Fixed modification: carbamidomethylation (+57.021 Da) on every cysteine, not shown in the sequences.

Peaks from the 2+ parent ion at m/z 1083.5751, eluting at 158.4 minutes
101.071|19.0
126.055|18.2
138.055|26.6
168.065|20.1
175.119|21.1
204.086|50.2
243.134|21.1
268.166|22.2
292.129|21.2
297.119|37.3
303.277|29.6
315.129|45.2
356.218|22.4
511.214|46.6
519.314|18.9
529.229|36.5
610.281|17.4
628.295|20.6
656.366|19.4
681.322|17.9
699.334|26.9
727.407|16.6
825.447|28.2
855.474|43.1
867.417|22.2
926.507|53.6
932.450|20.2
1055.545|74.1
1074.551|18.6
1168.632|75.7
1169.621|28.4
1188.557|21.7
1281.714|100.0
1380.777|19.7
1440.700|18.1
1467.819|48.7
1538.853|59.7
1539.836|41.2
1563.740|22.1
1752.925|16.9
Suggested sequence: EGQVDVASVLLEAGAAHSLATK
P(correct): 99%
Modifications: none; Formula: C93H156N26O33; Monoisotopic mass: 2165.1328 Da; Mass error: +1.3 ppm; Protein match: Ankyrin-2 (ANK2, Q01484); Protein positions: 540-561; Organism: Homo sapiens; Measured neutral mass: 2165.136 Da; Residues the ladder does not order: E1-Q3, G14-A15, S18-K22
Peak labels: 101.071 [imm Q]; 243.134 [internal LE]; 297.119 [b3-H2O]; 315.129 [b3]; 356.218 [internal LLE]; 511.214 [b5-H2O]; 519.314 [y5]; 529.229 [b5]; 610.281 [b6-H2O]; 628.295 [b6]; 656.366 [y6]; 681.322 [b7-H2O]; 699.334 [b7]; 727.407 [y7]; 855.474 [y9]; 867.417 [b9-H2O]; 926.507 [y10]; 1055.545 [y11]; 1074.551 [parent-H2O 2+]; 1168.632 [y12]; 1281.714 [y13]; 1380.777 [y14]; 1467.819 [y15]; 1538.853 [y16]; 1752.925 [y18]

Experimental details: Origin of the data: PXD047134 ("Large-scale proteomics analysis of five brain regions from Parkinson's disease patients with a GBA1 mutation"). Species of origin: Homo sapiens. The sample: material: brain tissue; clinical group: idiopathic Parkinson's disease. Proteins were proteolysed with trypsin. Fragmentation: HCD; instrument: Q Exactive HF.